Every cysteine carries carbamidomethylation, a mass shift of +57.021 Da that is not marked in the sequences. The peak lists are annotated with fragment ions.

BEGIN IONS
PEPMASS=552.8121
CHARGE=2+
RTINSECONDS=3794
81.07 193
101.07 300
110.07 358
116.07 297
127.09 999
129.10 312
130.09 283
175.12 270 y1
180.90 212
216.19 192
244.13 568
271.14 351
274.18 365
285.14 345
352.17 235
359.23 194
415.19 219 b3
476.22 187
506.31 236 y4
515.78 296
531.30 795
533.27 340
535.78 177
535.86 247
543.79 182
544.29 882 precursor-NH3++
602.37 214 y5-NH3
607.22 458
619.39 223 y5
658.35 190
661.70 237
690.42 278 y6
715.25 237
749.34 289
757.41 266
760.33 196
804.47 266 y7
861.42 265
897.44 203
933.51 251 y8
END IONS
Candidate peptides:
1. K[Carbamyl]ENALFALR, 85%
Modified residues: carbamylation on K1; Molecular formula: C49H81N15O14; Calculated monoisotopic mass: 1103.6087 Da; Matched intensity: 23%; From protein: proline dehydrogenase (yusM, I3R1E5); Residues: 266-274; Organism: Haloferax mediterranei; Neutral mass: 1103.610 Da; Residues the ladder does not order: F6-L8

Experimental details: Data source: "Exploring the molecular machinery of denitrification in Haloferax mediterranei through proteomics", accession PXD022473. The sample was prepared from Haloferax mediterranei ATCC 33500. Experimental condition: strain: R-4 (ATCC 33500); material: membrane fraction (detergent micelles); genotype: wild type; treatment: anaerobic with 50 mM nitrate (denitrifying); time: 6 days anaerobic incubation; medium: 20% salt water with 0.5% yeast extract; extract: Triton X-100 solubilised membrane proteins; method: reversed-phase peptide LC, positive ESI QTOF, Auto MS/MS. Proteins were proteolysed with trypsin. Fragment ions were generated by CID.